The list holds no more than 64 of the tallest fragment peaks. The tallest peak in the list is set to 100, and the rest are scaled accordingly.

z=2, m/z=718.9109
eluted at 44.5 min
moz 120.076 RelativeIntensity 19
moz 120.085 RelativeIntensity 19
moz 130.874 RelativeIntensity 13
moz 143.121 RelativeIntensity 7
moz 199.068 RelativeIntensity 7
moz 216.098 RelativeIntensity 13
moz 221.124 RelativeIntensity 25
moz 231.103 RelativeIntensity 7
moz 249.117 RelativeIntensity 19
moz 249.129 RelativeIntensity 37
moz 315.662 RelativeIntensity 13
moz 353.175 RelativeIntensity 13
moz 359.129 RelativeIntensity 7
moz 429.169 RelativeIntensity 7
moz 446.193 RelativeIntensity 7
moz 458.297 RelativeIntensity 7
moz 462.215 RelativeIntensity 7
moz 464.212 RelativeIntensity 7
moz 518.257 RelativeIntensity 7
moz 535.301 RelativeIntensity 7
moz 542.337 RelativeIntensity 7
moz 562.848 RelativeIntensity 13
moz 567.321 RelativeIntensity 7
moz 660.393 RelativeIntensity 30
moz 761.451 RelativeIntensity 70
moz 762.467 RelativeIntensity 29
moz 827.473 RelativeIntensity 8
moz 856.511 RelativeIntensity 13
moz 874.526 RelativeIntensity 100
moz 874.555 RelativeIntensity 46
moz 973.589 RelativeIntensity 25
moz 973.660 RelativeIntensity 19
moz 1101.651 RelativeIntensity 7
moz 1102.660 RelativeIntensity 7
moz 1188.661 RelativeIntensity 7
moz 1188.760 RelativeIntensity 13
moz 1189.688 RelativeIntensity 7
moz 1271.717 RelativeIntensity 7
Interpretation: FTSQVLTTTGILR (confidence 0.99)
Theoretical neutral mass: 1435.8035 Da
Precursor error: +2.6 ppm
Cleavages seen: 7 of 12
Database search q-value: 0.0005
Measured neutral mass: 1435.807 Da
Identified fragments: a1 120.085; SQ internal 216.098; a2 221.124; b2-H2O 231.103; b2 249.129; b4-H2O 446.193; y4 458.297; b4 464.212; y5-NH3 542.337; y6 660.393; y7 761.451; y7+i 762.467; y8-H2O 856.511; y8 874.526; y9 973.589; y10 1101.651; y10+i 1102.660; y11 1188.661; y12-H2O 1271.717

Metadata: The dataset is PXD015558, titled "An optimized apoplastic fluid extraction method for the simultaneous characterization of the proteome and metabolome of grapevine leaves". The sample was sourced from Vitis vinifera. Recorded for this sample: material: leaf apoplastic fluid; extract: apoplastic proteins, methanol/ammonium acetate precipitated, in-gel trypsin digest. The proteins were cleaved with trypsin. Mass spectrometer: TripleTOF 6600.